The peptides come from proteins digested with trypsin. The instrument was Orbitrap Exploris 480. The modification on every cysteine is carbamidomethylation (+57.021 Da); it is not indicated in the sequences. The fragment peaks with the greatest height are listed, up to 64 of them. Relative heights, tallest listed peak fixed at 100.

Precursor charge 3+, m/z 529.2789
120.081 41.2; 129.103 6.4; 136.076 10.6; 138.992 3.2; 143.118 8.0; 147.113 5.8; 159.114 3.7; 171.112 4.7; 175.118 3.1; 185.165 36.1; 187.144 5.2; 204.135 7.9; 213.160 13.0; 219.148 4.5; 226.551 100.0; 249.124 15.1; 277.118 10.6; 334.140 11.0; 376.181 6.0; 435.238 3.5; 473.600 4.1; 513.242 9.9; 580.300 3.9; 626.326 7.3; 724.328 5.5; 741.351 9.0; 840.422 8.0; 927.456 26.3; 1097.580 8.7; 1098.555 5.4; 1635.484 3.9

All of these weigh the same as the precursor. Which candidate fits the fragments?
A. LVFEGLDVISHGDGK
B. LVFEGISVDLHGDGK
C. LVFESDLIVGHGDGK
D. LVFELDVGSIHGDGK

B

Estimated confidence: 99%
Explained peaks: 147.11 [y1], 204.14 [y2], 376.18 [y4], 513.24 [y5], 626.33 [y6], 741.35 [y7], 840.42 [y8], 927.46 [y9], 213.16 [b2], 129.10 [y1-18], 724.33 [y7-17], 185.17 [a2], 143.12 [int GI-28], 171.11 [int GI], 249.12 [int FE-28], 277.12 [int FE], 334.14 [int FEG], 120.08 [Imm-F]